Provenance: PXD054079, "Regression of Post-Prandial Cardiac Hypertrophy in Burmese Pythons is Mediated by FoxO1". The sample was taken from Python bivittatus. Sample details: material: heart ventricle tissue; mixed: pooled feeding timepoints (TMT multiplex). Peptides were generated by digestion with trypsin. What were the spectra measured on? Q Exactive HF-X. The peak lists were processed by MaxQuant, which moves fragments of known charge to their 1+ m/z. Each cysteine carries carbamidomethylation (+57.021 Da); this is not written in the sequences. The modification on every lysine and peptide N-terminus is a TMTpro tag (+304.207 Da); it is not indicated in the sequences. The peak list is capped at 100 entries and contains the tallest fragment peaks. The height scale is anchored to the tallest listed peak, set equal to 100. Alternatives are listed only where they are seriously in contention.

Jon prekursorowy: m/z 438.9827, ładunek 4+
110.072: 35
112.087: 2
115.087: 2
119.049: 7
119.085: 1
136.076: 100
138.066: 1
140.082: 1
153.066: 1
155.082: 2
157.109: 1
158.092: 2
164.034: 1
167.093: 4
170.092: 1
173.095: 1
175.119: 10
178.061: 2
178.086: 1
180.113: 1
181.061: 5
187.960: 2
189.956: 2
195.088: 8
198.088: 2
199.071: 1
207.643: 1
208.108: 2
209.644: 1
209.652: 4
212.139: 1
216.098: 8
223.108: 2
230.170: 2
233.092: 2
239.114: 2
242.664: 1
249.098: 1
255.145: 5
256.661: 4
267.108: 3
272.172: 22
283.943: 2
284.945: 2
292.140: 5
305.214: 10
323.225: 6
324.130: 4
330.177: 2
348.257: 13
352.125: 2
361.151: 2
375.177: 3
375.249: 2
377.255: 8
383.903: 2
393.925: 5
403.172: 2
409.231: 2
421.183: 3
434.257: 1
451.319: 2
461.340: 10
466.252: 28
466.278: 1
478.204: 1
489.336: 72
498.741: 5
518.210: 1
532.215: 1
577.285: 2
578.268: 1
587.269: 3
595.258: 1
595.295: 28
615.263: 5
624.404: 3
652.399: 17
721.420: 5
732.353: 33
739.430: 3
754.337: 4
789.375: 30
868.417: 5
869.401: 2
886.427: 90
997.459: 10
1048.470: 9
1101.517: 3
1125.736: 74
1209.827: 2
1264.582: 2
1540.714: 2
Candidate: AIYSQPGHEGHPR, probability 99%
Formula: C71[13C]7H118N22[15N]2O22 | Calculated mass: 1751.9028 Da | Error: -0.6 ppm | Share of listed intensity explained: 76% | Cleavages seen: 11 of 12 | Source protein: LOW QUALITY PROTEIN: von Willebrand factor A domain-containing protein 5A (LOC103058116, A0A9F3QWA7) | Taxon: Python bivittatus | Order not shown by the fragments: A1-I2
Annotation:
- y1, 175.119
- y2, 272.172
- y3, 409.231
- y4, 466.252
- y5, 595.295
- y6, 732.353
- y7, 789.375
- y8, 886.427
- y10, 1101.517
- y11, 1264.582
- b2, 489.336
- b3, 652.399
- b4, 739.430
- y1-H2O, 157.109
- y1-NH3, 158.092
- y2-NH3, 255.145
- y5-H2O, 577.285
- y5-NH3, 578.268
- y8-H2O, 868.417
- y8-NH3, 869.401
- y9-NH3, 997.459
- y9-H2O(2+), 498.741
- b4-H2O, 721.420
- a1, 348.257
- a2, 461.340
- a3, 624.404
- PG internal, 155.082
- GH-CO internal, 167.093
- GH internal, 195.088
- SQ-H2O internal, 198.088
- SQ internal, 216.098
- HE-CO internal, 239.114
- HE-H2O internal, 249.098
- HE internal, 267.108
- PGH internal, 292.140
- GHE internal, 324.130
- PGHE internal, 421.183
- PGHEG internal, 478.204
- PGHEGH internal, 615.263
- imm. H, 110.072
- imm. R-NH3, 112.087
- imm. Y, 136.076
- tag ion, 305.214